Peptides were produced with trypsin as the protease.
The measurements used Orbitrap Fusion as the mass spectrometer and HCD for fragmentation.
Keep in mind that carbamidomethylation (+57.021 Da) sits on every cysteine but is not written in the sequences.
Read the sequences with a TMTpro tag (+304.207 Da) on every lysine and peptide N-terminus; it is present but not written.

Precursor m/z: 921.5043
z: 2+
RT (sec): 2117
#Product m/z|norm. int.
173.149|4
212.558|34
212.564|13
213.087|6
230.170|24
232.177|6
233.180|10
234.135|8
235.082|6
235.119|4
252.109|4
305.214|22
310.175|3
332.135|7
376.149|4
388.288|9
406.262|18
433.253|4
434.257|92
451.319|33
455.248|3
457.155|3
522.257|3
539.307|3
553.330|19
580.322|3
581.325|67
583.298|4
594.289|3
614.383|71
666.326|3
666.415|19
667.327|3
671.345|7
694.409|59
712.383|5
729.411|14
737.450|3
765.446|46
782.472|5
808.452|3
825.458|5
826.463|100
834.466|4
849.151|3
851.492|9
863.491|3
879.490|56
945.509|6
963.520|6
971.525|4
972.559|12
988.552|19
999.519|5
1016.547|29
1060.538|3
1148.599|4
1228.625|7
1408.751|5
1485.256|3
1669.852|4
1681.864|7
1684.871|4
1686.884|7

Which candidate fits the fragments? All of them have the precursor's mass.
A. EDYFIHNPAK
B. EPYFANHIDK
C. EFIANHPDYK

Choice C, EFIANHPDYK.

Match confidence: 0.99
Ion assignments: y1 (451.319), y2 (614.383), y3 (729.411), y4 (826.463), y5 (963.520), y7 (1148.599), y9 (1408.751), b1 (434.257), b2 (581.325), b3 (694.409), b4 (765.446), b5 (879.490), b6 (1016.547), b8 (1228.625), y3-NH3 (712.383), y4-H2O (808.452), y5-H2O (945.509), y6-NH3 (1060.538), b6-NH3 (999.519), a1 (406.262), a2 (553.330), a3 (666.415), a4 (737.450), a5 (851.492), a6 (988.552), int. PD (213.087), int. HP (235.119), int. NH (252.109), int. PDY (376.149), intact tag (305.214)